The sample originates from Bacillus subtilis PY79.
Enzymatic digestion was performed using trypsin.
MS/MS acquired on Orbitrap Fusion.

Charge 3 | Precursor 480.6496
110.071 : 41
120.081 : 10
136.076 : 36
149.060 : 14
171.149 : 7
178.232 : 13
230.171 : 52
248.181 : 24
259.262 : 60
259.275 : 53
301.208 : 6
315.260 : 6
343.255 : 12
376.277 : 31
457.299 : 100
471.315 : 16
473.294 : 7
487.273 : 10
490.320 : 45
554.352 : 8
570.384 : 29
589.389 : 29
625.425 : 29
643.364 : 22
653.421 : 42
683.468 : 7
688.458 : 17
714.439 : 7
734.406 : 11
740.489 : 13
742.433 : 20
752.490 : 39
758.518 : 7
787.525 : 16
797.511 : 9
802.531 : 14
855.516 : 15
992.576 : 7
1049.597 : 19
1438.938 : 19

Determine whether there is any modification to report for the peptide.
Yes, record a TMT 6/10/11-plex tag on the N-terminus and a TMT 6/10/11-plex tag on K9.

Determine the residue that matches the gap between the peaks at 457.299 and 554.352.
The difference is 97.053, which corresponds to proline (P), residue mass 97.053.

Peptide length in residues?
Number of residues: 9.

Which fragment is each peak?
376.277 y_1 +K(tmt) | 490.320 y_2 +N | 589.389 y_3 +V | 688.458 y_4 +V | 787.525 y_5 +V | 343.255 b_1 +(tmt)-L | 457.299 b_2 +N | 554.352 b_3 +P | 653.421 b_4 +V | 752.490 b_5 +V | 473.294 y_2-NH3 | 315.260 a_1 | 625.425 a_4 | 230.171 cleaved tag

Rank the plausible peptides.
(tmt)-LNPVVVVNK(tmt) 0.99